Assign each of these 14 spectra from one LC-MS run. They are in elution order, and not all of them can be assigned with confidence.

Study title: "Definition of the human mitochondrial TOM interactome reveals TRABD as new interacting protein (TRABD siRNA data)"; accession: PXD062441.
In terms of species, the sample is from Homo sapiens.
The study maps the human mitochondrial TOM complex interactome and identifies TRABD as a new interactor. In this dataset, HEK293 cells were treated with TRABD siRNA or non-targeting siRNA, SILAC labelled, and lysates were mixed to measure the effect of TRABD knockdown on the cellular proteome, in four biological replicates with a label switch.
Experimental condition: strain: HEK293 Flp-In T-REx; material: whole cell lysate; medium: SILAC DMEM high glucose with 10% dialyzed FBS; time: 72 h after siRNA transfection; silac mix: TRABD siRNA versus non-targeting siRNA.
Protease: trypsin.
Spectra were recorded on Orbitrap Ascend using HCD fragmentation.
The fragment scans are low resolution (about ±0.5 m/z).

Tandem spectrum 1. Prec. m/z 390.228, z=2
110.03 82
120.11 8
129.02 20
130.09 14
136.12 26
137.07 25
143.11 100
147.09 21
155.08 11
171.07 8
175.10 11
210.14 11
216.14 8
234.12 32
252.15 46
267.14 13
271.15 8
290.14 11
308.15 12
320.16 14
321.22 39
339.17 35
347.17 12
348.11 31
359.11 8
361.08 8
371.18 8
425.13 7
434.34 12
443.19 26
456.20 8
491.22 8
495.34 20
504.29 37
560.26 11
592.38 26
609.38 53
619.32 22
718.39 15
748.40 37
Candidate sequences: {"GINGVSPK(+8.01)": "confident, 99%"}
Molecular formula: C27[13C]6H58N8[15N]2O11
Bond coverage: 5 of 7
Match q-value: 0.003
Organism: Homo sapiens
Residues the ladder does not order: G1-I2, G4-V5
What each peak is: a2 at 143.11 | y1 at 155.08 | b2 at 171.07 | y2-H2O at 234.12 | y2 at 252.15 | b3-H2O at 267.14 | y3 at 339.17 | y5 at 495.34 | y6-NH3 at 592.38 | y6 at 609.38

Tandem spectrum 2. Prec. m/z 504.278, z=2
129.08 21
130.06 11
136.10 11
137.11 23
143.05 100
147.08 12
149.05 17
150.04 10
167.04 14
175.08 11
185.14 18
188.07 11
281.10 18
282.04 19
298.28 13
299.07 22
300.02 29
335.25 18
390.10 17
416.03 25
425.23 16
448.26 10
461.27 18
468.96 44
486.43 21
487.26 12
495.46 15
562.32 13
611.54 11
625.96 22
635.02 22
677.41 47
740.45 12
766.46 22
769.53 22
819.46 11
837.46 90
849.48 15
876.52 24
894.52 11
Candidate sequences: {"LGAELQPGGR(+10.01)": "leaning, 70%"}
What each peak is: a2 at 143.05 | y1-H2O at 167.04 | y1 at 185.14 | y3-H2O at 281.10 | y3 at 299.07 | precursor-H2O^2 at 495.46 | y7 or b8 at 766.46 | y8-H2O at 819.46 | y8 at 837.46 | y9 at 894.52

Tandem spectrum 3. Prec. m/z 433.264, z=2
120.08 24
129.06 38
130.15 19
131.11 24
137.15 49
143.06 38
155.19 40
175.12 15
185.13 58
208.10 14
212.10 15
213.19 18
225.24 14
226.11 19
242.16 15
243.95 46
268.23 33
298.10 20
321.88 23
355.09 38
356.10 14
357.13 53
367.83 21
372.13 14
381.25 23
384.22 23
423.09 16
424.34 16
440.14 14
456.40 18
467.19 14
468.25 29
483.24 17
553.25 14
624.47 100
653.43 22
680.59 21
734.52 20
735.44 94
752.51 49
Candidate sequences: {"LQNEILK(+8.01)": "confident, 99%"}
Molecular formula: C32[13C]6H68N8[15N]2O12
Bond coverage: 5 of 6
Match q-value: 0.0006
Organism: Homo sapiens
Residues the ladder does not order: N3-E4
What each peak is: y1-H2O at 137.15 | y1 at 155.19 | b2-NH3 at 225.24 | b2 at 242.16 | y2 at 268.23 | y3 at 381.25 | precursor-H2O^2 at 424.34 | b4-H2O at 467.19 | b4-NH3 at 468.25 | y5 at 624.47 | y6-H2O at 734.52 | y6 at 752.51

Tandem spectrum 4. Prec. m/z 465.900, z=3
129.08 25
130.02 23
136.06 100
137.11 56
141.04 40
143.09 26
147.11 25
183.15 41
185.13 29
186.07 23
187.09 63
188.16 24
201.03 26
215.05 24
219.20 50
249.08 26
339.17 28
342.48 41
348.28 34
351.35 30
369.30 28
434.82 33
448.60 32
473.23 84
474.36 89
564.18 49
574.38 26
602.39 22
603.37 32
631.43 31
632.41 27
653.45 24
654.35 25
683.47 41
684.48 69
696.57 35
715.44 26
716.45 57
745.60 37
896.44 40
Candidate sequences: none found

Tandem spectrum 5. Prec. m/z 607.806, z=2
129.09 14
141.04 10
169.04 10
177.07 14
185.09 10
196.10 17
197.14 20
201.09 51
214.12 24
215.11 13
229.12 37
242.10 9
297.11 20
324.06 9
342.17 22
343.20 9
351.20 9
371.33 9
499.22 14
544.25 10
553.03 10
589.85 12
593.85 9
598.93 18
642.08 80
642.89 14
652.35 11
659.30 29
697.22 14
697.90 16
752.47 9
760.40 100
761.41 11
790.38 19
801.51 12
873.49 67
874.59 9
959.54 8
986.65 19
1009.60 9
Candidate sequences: {"DLLLTC(+57.02)AQDR(+10.01)": "confident, 99%"}
Molecular formula: C43[13C]6H85N11[15N]4O18S
Bond coverage: 6 of 9
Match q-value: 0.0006
Organism: Homo sapiens
Residues the ladder does not order: D1-L2, A7-D9
What each peak is: y1 at 185.09 | a2 at 201.09 | b2 at 229.12 | b3-H2O at 324.06 | b3 at 342.17 | y4 at 499.22 | precursor-H2O^2 at 598.93 | y5 at 659.30 | y6 at 760.40 | y6+i at 761.41 | y7 at 873.49 | y7+i at 874.59 | y8 at 986.65

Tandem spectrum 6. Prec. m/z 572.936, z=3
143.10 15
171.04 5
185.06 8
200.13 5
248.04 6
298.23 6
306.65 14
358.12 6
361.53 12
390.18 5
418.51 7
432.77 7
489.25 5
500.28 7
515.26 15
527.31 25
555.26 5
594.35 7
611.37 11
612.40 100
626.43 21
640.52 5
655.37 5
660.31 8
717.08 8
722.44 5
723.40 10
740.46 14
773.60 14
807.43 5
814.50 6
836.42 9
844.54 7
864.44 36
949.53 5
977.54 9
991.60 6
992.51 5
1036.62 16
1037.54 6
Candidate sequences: {"YGHAAC(+57.02)FGLQPGC(+57.02)LR(+10.01)": "confident, 99%"}
Molecular formula: C68[13C]6H111N19[15N]4O20S2
Bond coverage: 10 of 14
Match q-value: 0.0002
Organism: Homo sapiens
Residues the ladder does not order: Y1-H3, G12-C13
What each peak is: y1 at 185.06 | y2 at 298.23 | y5^2 at 306.65 | b3 at 358.12 | b8^2 at 432.77 | b9^2 at 489.25 | b5 at 500.28 | y4 at 515.26 | y5-H2O at 594.35 | y5 at 612.40 | b6 at 660.31 | y6-H2O at 722.44 | y6-NH3 at 723.40 | y6 at 740.46 | b7 at 807.43 | a8 or y7-NH3 at 836.42 | b8 at 864.44 | b9 at 977.54

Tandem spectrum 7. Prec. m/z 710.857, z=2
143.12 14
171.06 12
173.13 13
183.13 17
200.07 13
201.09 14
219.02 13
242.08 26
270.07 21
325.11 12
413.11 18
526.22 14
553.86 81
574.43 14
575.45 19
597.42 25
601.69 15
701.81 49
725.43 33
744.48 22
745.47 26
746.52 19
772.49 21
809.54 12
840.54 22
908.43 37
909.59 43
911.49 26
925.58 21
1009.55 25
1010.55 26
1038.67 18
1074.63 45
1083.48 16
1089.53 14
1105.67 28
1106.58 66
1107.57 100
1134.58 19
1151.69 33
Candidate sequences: {"AFQYADGLEQLR(+10.01)": "leaning, 80%"}
What each peak is: b2-H2O at 201.09 | b2 at 219.02 | precursor-H2O^2 at 701.81 | y6 at 725.43 | y7 at 840.54 | y8 at 911.49 | y9 at 1074.63 | b10-H2O at 1105.67 | b10-NH3 at 1106.58

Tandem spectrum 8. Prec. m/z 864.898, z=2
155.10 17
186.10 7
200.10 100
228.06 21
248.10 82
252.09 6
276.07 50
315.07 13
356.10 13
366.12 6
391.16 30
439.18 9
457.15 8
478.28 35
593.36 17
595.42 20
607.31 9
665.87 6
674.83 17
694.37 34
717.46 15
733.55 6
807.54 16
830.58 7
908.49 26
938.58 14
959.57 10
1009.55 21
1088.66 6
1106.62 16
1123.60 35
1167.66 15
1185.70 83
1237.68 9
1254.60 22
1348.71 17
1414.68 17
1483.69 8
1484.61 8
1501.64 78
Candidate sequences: {"(+57.02)-GISC(+57.02)MNTTLSESPFK": "leaning, 65%"}
What each peak is: a2 at 200.10 | b2 at 228.06 | y2-H2O at 276.07 | b3 at 315.07 | y3 at 391.16 | b4-H2O at 457.15 | y4 at 478.28 | y5 at 607.31 | y6 at 694.37 | y7 at 807.54 | y8 at 908.49 | y9 at 1009.55 | y10-NH3 at 1106.62 | y10 at 1123.60 | y11-NH3 at 1237.68 | y11 at 1254.60 | y12 at 1414.68 | y13-H2O at 1483.69 | y13-NH3 at 1484.61 | y13 at 1501.64

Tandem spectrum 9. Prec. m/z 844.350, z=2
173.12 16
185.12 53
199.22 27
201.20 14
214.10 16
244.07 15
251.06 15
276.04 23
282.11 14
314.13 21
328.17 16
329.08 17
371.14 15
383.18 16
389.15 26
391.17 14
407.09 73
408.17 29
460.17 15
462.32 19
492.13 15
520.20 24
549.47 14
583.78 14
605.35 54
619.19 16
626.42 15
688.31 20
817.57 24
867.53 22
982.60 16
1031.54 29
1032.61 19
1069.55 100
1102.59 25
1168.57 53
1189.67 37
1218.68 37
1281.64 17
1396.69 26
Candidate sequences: {"MC(+57.02)DLVSDFDGFSER(+10.01)": "confident, 99%"}
Molecular formula: C64[13C]6H104N14[15N]4O26S2
Bond coverage: 9 of 13
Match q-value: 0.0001
Organism: Homo sapiens
Residues the ladder does not order: M1-C2, F8-D9, G10-S12
What each peak is: y1 at 185.12 | y2 at 314.13 | y3-H2O at 383.18 | b3-H2O at 389.15 | b3 at 407.09 | y8^2 or a4 at 492.13 | b4 at 520.20 | y5 at 605.35 | b5 at 619.19 | b6-H2O at 688.31 | y7 at 867.53 | y8 at 982.60 | y9 at 1069.55 | y10 at 1168.57 | y11 at 1281.64 | y12 at 1396.69

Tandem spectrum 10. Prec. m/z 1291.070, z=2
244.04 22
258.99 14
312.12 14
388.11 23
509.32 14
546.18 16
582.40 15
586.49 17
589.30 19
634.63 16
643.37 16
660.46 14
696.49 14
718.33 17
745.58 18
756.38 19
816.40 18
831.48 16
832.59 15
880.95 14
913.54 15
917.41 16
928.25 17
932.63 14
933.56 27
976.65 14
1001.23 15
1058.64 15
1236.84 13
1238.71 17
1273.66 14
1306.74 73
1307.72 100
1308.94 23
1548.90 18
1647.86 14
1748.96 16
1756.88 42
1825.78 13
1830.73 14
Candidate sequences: {"EEFASTC(+57.02)PDDEEIELAYEQVAK(+8.01)": "fairly confident, 90%"}
Molecular formula: C104[13C]6H165N23[15N]2O44S
Bond coverage: 6 of 21
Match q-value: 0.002
Organism: Homo sapiens
Residues the ladder does not order: F3-C7, P8-I13, E14-L15, E18-K22
What each peak is: b2 at 258.99 | b3-H2O at 388.11 | b5-H2O at 546.18 | y5 at 582.40 | y6 at 745.58 | y7 at 816.40 | y9 at 1058.64 | y15 at 1756.88

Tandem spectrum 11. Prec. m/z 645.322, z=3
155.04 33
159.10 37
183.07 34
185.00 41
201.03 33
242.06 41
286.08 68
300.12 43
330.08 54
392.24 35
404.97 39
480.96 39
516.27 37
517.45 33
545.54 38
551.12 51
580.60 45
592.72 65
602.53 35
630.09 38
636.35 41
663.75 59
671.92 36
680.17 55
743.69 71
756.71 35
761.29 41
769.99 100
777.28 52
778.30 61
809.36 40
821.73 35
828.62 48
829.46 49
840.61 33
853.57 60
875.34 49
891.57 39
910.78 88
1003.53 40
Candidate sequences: none found

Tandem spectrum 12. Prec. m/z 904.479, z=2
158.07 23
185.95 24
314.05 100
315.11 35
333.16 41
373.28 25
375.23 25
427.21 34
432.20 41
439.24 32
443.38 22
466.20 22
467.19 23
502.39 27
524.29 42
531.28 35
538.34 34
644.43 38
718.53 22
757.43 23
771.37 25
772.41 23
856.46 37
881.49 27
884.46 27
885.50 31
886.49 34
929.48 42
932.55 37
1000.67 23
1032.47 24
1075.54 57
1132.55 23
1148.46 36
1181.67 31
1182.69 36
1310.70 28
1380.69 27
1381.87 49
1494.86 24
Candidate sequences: {"NAQLAQYN(+0.98)FILVVGEK": "leaning, 80%", "NAQLAQ(+0.98)YNFILVVGEK": "doubtful, 15%"}
The peaks do not settle the modification site.
What each peak is, taking the likeliest candidate: a2 at 158.07 | b2 at 185.95 | b3 at 314.05 | y3 at 333.16 | b4 at 427.21 | y4 at 432.20 | y5 at 531.28 | y6 at 644.43 | y7 at 757.43 | b7-H2O at 771.37 | y10 at 1182.69 | y11 at 1310.70 | y12 at 1381.87 | y13 at 1494.86

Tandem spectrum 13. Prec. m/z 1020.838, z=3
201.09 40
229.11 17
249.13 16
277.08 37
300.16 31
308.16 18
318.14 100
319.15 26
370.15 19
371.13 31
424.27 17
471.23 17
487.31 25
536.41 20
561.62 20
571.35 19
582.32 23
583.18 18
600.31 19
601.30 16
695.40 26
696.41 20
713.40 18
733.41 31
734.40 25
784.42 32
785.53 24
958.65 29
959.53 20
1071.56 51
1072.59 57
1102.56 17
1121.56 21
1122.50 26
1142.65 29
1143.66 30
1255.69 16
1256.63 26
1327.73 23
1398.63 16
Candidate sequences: {"TEDSGLQTQVIAAATQC(+57.02)ALSTSQLVAC(+57.02)TK(+8.01)": "doubtful, 35%"}
What each peak is: a3 at 318.14 | y4 at 487.31 | b7-H2O at 713.40 | y10 at 1102.56

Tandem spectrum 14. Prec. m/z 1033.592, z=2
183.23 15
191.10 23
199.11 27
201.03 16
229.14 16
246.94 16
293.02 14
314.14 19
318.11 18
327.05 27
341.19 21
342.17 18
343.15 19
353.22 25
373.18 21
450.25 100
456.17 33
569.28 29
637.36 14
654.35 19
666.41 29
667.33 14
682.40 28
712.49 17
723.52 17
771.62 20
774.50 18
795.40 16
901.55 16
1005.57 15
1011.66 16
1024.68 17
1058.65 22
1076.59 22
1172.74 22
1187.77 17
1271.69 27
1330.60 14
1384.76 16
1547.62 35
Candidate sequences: {"YYELLLVNPIWLVPPTK(+8.01)": "confident, 99%"}
Molecular formula: C97[13C]6H156N18[15N]2O24
Bond coverage: 9 of 16
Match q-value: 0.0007
Organism: Homo sapiens
Residues the ladder does not order: P9-V13, P15-K17
What each peak is: b2 at 327.05 | y3 at 353.22 | y4 at 450.25 | b3 at 456.17 | b4 at 569.28 | a5 at 654.35 | b5 at 682.40 | b6 at 795.40 | precursor-H2O^2 at 1024.68 | y9 at 1058.65 | y10 at 1172.74 | y11 at 1271.69 | y12 at 1384.76